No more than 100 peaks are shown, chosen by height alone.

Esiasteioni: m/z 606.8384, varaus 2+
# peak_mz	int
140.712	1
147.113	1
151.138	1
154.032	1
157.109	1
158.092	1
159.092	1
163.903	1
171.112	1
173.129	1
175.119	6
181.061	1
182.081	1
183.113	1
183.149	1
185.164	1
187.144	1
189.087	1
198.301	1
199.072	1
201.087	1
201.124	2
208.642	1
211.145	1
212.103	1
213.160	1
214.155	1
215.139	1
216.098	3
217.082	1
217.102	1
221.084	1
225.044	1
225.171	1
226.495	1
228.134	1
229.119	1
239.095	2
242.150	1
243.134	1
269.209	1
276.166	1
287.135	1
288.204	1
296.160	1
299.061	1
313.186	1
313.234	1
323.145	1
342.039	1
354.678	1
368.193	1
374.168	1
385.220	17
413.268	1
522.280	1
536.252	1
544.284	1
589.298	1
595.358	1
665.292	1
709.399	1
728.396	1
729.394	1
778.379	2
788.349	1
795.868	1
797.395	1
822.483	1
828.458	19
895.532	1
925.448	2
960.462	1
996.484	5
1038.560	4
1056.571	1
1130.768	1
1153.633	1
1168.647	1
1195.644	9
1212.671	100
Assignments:
m/z 175.119: y(1) +R
m/z 828.458: y(7)
m/z 1056.571: y(9) +LD
m/z 385.220: b(3) +RLD
m/z 595.358: b(5) +PI
m/z 709.399: b(6) +N
m/z 822.483: b(7) +L
m/z 1038.560: b(9) +TD
m/z 157.109: y(1)-H2O
m/z 158.092: y(1)-NH3
m/z 374.168: y(3)-NH3
m/z 368.193: b(3)-NH3
m/z 1212.671: precursor
Match: RLDPINLTDR
Chance of being right: 0.60
Runners-up: n/a
Observed mass: 1211.662 Da

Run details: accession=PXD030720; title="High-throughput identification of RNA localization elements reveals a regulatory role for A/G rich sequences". Sample species: Mus musculus. The sample: material: RNA pull-down eluate from differentiated neuronal cell lysate; extract: desthiobiotinylated RNA affinity purification. The protease here was trypsin. Instrument used: Q Exactive HF. These are deconvoluted peaks, so an ion of higher charge, the precursor included, can appear at its 1+ m/z.